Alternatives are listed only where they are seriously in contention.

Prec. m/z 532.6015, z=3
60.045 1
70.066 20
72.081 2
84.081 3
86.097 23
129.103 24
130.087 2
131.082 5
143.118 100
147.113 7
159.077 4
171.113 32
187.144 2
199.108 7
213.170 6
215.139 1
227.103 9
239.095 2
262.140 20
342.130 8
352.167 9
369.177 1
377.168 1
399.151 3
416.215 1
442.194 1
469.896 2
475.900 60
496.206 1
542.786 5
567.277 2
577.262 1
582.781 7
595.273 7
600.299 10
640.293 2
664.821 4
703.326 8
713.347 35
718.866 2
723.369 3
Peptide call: GLPEDGPVKPTQDDK, high, 99%
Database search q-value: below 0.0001
From protein: Long-chain fatty acid transporter (CNAG_06140, J9VY76)
Protein's organism: Cryptococcus neoformans
Precursor neutral mass: 1594.783 Da
Annotated peaks: 147.113 y1; 262.140 y2; 377.168 y3; 703.326 y6; 352.167 y6^2; 416.215 y7^2; 542.786 y10^2; 600.299 y11^2; 664.821 y12^2; 713.347 y13^2; 475.900 y13^3; 171.113 b2; 129.103 y1-H2O; 130.087 y1-NH3; 143.118 a2; 199.108 int(PT); 227.103 int(PE); 342.130 int(PED); 369.177 int(DGPV); 399.151 int(PEDG); 442.194 int(PTQD); 496.206 int(PEDGP); 595.273 int(PEDGPV); 70.066 immonium P; 72.081 immonium V; 84.081 immonium K-NH3; 86.097 immonium L/I

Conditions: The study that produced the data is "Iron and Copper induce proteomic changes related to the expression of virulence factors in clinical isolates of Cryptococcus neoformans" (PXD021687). Sample: Cryptococcus neoformans VNI. Sample conditions: strain: clinical isolate 2807 (VNI); material: cytoplasmic protein extract of yeast cells; medium: minimal medium. Enzyme: trypsin. The data come from Q Exactive HF.